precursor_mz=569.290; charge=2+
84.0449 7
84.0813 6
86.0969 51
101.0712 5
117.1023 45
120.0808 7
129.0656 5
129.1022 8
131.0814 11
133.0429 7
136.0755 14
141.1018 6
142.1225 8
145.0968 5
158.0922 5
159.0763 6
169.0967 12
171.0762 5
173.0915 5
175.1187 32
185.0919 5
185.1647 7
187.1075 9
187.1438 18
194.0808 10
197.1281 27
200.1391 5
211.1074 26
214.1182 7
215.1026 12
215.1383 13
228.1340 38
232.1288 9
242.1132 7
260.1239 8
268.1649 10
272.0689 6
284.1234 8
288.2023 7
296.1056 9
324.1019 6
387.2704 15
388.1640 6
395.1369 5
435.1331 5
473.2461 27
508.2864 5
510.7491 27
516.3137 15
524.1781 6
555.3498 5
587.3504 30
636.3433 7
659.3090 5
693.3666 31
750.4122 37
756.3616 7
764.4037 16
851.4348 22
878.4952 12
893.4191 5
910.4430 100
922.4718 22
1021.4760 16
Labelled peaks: {"y1+": 175.1187, "y2+": 288.2023, "y3+": 387.2704, "y4+": 516.3137, "y5+": 587.3504, "y6+": 750.4122, "y7+": 910.4430, "b2+": 228.1340, "b3+": 388.1640, "y1-NH3+": 158.0922, "y7-NH3+": 893.4191, "y8-NH3+": 1021.4760, "y8-H2O++": 510.7491, "b2-NH3+": 211.1074, "a2+": 200.1391, "int C[Carbamidomethyl]Y-CO": 296.1056, "int C[Carbamidomethyl]Y": 324.1019, "int C[Carbamidomethyl]YA": 395.1369, "int C[Carbamidomethyl]YAE": 524.1781, "imm(E-H2O)": 84.0449, "imm(L/I)": 86.0969, "imm(Q)": 101.0712, "imm(C(cam))": 133.0429, "imm(Y)": 136.0755}
Proposed peptide: VQC[Carbamidomethyl]YAEVLR
Estimated probability: 99%
Other candidates: none
PTMs: carbamidomethylation on C3 | Share of listed intensity explained: 51% | Bond coverage: 7 of 8 | Protein: Methyltransferase (PTTT1_LOCUS47753, A0A8J9X895) | Observed mass: 1136.565 Da | Order not shown by the fragments: V1-Q2
Looks chimeric with: LTASAGGAFSVR, charge 2, m/z 568.81; its peaks: b2+ 215.1383, y4+ 508.2864, y6+ 636.3433, y7+ 693.3666, y8+ 764.4037, y9+ 851.4348, y10+ 922.4718

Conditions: The sample is from Phaeodactylum tricornutum. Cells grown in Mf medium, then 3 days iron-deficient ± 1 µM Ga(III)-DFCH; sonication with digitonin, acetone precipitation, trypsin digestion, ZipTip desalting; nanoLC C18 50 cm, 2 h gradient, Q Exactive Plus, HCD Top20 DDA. Experimental condition: material: cells. For digestion, trypsin was used. MS/MS acquired on Q Exactive Plus.